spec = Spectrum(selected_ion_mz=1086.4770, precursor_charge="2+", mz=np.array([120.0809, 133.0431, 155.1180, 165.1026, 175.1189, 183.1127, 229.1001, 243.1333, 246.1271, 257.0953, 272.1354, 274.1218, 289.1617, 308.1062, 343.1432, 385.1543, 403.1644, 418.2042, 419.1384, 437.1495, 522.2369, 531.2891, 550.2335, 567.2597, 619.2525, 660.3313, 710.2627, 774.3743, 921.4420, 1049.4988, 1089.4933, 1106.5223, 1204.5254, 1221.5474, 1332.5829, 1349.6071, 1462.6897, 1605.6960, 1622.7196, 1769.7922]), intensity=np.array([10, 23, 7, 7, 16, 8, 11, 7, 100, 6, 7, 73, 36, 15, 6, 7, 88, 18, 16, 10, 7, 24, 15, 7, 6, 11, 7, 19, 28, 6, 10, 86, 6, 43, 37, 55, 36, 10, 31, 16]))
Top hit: C[Carbamidomethyl]LEFC[Carbamidomethyl]IQDGQFNELENR (99%)
Modifications: carbamidomethylation on C1 and carbamidomethylation on C5
Explained intensity: 94%
Residues whose order the peaks leave open: C1-L2
Annotated peaks:
120.0809 imm(F)
133.0431 a(1)
175.1189 y(1)
243.1333 internal LE
246.1271 a(2)
272.1354 y(2)-NH3
274.1218 b(2)
289.1617 y(2)
308.1062 internal FC[Carbamidomethyl]
385.1543 b(3)-H2O
403.1644 b(3)
418.2042 y(3)
419.1384 internal EFC[Carbamidomethyl]-H2O
437.1495 internal EFC[Carbamidomethyl]
522.2369 a(4)
531.2891 y(4)
550.2335 b(4)
660.3313 y(5)
710.2627 b(5)
774.3743 y(6)
921.4420 y(7)
1049.4988 y(8)
1089.4933 y(9)-NH3
1106.5223 y(9)
1204.5254 y(10)-NH3
1221.5474 y(10)
1332.5829 y(11)-NH3
1349.6071 y(11)
1462.6897 y(12)
1605.6960 y(13)-NH3
1622.7196 y(13)
1769.7922 y(14)

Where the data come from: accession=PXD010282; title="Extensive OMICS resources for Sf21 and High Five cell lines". The study's record names Spodoptera frugiperda and Trichoplusia ni. Enzyme: trypsin. Fragment peaks have been charge-reduced to 1+ wherever their charge could be determined.